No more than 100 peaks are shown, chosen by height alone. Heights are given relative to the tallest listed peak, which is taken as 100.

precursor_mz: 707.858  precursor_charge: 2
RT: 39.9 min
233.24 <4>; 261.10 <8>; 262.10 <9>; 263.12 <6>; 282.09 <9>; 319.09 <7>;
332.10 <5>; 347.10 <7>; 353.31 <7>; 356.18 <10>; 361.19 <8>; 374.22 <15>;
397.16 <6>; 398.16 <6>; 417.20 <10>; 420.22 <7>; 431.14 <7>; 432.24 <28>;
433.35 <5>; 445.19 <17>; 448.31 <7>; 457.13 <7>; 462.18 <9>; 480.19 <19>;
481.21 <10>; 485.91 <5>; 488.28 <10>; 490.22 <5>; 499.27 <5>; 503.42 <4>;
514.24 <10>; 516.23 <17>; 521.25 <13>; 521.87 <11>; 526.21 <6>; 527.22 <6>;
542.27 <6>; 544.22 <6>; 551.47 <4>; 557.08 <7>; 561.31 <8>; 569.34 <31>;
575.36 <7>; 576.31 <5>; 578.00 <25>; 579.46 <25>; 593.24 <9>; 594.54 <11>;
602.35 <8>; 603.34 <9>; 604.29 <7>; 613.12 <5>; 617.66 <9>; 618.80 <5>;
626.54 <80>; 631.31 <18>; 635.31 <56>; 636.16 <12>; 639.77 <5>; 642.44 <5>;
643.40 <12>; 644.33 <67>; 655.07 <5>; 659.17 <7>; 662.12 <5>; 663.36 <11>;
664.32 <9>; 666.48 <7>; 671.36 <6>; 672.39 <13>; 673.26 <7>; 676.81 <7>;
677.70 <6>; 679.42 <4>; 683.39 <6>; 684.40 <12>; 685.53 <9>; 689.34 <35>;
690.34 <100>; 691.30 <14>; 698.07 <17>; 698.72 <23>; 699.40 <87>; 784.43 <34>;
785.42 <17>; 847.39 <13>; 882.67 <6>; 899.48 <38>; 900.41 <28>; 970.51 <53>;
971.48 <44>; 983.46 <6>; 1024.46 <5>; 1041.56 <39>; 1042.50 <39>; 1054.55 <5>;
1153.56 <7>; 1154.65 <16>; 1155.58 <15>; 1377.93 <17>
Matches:
  YPLAADTNHAVSR (99%)
Theoretical neutral mass: 1413.7001 Da | Cleavages seen: 11 of 12 | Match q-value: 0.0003 | Protein match: Alkyl hydroperoxide reductase subunit AhpC (HNR31_000931, A0A7W0BX40) | Protein positions: 102-114 | Organism: Thermaerobacillus caldiproteolyticus | Order not fixed by the main ion series: S12-R13
Peak assignments: 262.10 (y2); 361.19 (y3); 432.24 (y4); 569.34 (y5); 683.39 (y6); 784.43 (y7); 899.48 (y8); 970.51 (y9); 485.91 (y9++); 1041.56 (y10); 521.25 (y10++); 1154.65 (y11); 578.00 (y11++); 626.54 (y12++); 261.10 (b2); 374.22 (b3); 445.19 (b4); 516.23 (b5); 631.31 (b6); 983.46 (b9); 1054.55 (b10); 1153.56 (b11); 1024.46 (y10-NH3); 356.18 (b3-H2O); 233.24 (a2); 417.20 (a4); 488.28 (a5); 603.34 (a6); 698.72 (prec-H2O++); 433.35 (y4 13C); 785.42 (y7 13C); 900.41 (y8 13C)

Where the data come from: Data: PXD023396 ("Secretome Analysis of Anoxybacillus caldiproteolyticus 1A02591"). Sample species: Thermaerobacillus caldiproteolyticus. Protease used: trypsin. Note that the data were acquired on LTQ Orbitrap Elite with CID fragmentation. Fragment tolerance: 0.5 m/z.